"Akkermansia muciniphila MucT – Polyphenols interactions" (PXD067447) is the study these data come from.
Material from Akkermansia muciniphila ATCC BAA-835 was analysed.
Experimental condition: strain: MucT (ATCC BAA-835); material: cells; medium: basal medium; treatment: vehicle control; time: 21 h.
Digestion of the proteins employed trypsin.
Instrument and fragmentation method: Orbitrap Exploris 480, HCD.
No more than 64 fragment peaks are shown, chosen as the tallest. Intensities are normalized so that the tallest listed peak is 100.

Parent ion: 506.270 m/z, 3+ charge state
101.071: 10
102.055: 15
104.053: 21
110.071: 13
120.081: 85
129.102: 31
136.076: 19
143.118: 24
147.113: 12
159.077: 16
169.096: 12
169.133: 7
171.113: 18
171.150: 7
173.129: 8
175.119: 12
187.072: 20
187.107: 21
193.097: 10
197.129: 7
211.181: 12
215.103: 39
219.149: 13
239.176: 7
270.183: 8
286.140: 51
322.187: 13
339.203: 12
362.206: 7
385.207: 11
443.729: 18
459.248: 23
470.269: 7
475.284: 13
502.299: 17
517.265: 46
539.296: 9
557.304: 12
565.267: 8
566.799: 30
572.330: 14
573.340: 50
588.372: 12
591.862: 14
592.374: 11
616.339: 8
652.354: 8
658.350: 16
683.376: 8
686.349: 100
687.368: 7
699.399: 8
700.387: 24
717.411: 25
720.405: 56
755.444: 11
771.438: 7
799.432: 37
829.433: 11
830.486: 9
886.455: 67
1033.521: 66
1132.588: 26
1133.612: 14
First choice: VDAVVFGEQLHRF
Chance of being right: 99%
Modified residues: none
Calculated mass: 1515.7834 Da
Order not fixed by the main ion series: V1-D2, R12-F13
What each peak is:
Imm-Q: 101.071
Imm-E: 102.055
Imm-H: 110.071
Imm-F: 120.081
int. AV-CO: 143.118
int. DA-CO: 159.077
int. AV: 171.113
int. DA: 187.072
a2: 187.107
b2: 215.103
int. AVV: 270.183
b3: 286.140
y2: 322.187
b4: 385.207
y7++: 443.729
y3: 459.248
y8++: 517.265
y9++: 566.799
y4: 572.330
y10++: 616.339
y5: 700.387
y6: 829.433
y7: 886.455
y8: 1033.521
y9: 1132.588